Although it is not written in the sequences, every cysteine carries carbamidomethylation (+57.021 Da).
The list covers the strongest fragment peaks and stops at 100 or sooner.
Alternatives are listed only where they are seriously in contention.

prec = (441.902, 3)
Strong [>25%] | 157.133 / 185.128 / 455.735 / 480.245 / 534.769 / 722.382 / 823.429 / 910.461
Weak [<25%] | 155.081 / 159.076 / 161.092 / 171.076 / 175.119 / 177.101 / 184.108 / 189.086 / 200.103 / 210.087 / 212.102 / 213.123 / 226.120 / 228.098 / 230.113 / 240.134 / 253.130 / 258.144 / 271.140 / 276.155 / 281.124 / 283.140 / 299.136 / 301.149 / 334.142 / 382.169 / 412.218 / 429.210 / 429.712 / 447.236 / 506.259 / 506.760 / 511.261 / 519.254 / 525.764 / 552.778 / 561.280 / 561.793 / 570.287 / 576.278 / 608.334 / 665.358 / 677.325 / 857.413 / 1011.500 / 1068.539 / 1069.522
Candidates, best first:
#1 LAAGTSTGGKGFEK (confidence 0.99)
Modifications: none | Chemical formula: C57H94N16O20 | Residues whose order the peaks leave open: L1-A2, G11-F12, E13-K14
Matched peaks: y2 = 276.155, y4 = 480.245, y5 = 608.334, y6 = 665.358, y7 = 722.382, y8 = 823.429, y8 2+ = 412.218, y9 = 910.461, y9 2+ = 455.735, y10 = 1011.500, y10 2+ = 506.259, y11 = 1068.539, y11 2+ = 534.769, y12 2+ = 570.287, b2 = 185.128, y2-H2O = 258.144, y11-H2O 2+ = 525.764, y12-H2O 2+ = 561.280, a2 = 157.133, int GT = 159.076, int TS-CO = 161.092, int TS-H2O = 171.076, int TS = 189.086, int AAG = 200.103, int AGT-H2O = 212.102, int AGT = 230.113, int AAGT = 301.149, int GFE = 334.142

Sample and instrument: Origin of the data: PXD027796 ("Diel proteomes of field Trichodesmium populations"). The sample: organism: Trichodesmium; material: colonies of mixed morphology; setting: open ocean surface, subtropical Atlantic; extract: SDS protein extract, tryptic digest. Enzymatic digestion was performed using trypsin. The instrument was Q Exactive HF.